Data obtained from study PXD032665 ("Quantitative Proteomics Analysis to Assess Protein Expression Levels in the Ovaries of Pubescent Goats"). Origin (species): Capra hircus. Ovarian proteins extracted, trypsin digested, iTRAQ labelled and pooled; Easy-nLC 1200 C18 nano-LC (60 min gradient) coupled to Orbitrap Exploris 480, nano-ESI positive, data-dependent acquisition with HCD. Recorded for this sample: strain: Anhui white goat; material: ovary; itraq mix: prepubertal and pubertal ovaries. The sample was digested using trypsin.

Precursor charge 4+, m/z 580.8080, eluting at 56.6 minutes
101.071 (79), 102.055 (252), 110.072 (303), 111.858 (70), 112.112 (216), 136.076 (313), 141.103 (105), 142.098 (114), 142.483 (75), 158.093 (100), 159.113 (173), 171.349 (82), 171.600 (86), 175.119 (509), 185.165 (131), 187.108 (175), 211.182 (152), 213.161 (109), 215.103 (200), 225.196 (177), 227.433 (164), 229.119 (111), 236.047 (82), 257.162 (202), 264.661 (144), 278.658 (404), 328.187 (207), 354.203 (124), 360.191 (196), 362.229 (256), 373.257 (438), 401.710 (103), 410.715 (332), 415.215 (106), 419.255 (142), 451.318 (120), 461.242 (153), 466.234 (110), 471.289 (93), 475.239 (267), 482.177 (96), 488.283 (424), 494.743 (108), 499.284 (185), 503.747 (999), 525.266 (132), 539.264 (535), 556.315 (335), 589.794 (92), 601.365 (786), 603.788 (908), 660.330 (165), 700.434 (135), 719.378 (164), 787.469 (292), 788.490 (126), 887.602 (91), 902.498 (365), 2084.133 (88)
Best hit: [iTRAQ8plex]-GH[Carbamidomethyl]YTEGAELVDSVLDVVR - 0.70
Fragment matches: [(102.055, "immonium E"), (110.072, "immonium H"), (136.076, "immonium Y"), (158.093, "y1-NH3"), (159.113, "SV-CO internal"), (175.119, "y1"), (185.165, "LV-CO internal"), (187.108, "SV internal"), (213.161, "LV internal"), (215.103, "VD internal"), (229.119, "LD internal"), (257.162, "y2-NH3"), (278.658, "b2++"), (328.187, "LVD internal"), (360.191, "b3++"), (362.229, "b1"), (373.257, "y3"), (401.710, "b4-H2O++"), (410.715, "b4++"), (415.215, "LVDS internal"), (466.234, "b5-H2O++"), (475.239, "b5++"), (488.283, "y4"), (494.743, "b6-H2O++"), (503.747, "b6++"), (539.264, "b7++"), (556.315, "b2"), (601.365, "y5"), (603.788, "b8++"), (660.330, "b9++"), (700.434, "y6"), (719.378, "b3"), (787.469, "y7"), (902.498, "y8")]